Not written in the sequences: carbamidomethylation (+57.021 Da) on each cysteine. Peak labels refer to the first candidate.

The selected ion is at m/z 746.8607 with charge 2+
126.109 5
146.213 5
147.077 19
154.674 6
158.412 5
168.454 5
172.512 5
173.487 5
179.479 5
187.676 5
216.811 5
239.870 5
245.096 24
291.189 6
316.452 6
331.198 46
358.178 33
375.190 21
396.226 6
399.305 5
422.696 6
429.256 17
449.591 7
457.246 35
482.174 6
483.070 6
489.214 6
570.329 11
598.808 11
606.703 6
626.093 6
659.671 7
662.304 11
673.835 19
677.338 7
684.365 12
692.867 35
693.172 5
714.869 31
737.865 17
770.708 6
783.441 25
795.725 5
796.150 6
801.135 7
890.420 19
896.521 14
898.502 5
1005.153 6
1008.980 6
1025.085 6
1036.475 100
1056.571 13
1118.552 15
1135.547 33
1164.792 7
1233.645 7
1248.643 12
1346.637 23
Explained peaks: y1 at 147.08, b2 at 245.10, b3 at 358.18, y2 at 375.19, a4 at 429.26, b4 at 457.25, b10++ at 673.84, precursor-H2O++ at 737.87, y7 at 1036.48, b9 at 1118.55, y8 at 1135.55, y9 at 1248.64, b10 at 1346.64
Leading candidate: M[Oxidation]PLVPTHYYK[Succinyl]Q
Est. probability: 0.99
Other possibilities: none close
Chemical formula: C69H101N15O20S; Intensity explained: 46%; Bond coverage: 5 of 10; Organism: Saccharomyces cerevisiae

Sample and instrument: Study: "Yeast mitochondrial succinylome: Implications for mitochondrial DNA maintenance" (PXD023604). This one is from Saccharomyces cerevisiae. The study maps lysine succinylation of proteins in purified mitochondria of Saccharomyces cerevisiae. Mitoplasts from wild type and an LSC1 deletion strain (succinyl-CoA ligase subunit) were analysed in biological triplicates, with anti-succinyllysine enrichment and a protein background aliquot. Sample conditions: material: mitochondria (mitoplasts); genotype: wild type; extract: anti-succinyllysine enrichment. The protein sample was treated with trypsin for digestion. Tandem mass spectra were obtained on LTQ Orbitrap Elite by means of HCD fragmentation.